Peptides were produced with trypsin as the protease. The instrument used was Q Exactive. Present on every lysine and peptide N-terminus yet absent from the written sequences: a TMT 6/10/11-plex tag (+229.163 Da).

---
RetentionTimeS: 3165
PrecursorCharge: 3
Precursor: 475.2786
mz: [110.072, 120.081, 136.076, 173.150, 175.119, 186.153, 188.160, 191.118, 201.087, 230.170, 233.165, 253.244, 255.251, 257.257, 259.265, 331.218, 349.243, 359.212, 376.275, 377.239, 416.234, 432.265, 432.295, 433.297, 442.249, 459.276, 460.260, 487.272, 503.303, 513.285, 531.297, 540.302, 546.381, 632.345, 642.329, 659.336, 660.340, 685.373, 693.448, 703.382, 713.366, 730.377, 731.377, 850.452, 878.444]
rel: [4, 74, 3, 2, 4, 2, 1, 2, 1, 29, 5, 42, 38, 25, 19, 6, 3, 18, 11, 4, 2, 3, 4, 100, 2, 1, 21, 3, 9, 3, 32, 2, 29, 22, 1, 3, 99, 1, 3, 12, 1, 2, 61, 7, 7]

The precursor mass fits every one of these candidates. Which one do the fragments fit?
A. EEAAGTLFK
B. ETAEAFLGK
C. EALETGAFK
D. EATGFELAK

B: ETAEAFLGK. The matched b and y ions number 2 for A, 10 for B, 2 for C and 3 for D.

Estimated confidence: 0.99
Assignments:
120.081: Imm-F
201.087: int. AE
230.170: tag ion
331.218: a(1)
359.212: b(1)
376.275: y(1)
432.265: a(2)
433.297: y(2)
442.249: b(2)-H2O
460.260: b(2)
503.303: a(3)
513.285: b(3)-H2O
531.297: b(3)
546.381: y(3)
632.345: a(4)
642.329: b(4)-H2O
660.340: b(4)
693.448: y(4)
703.382: a(5)
713.366: b(5)-H2O
731.377: b(5)
850.452: a(6)
878.444: b(6)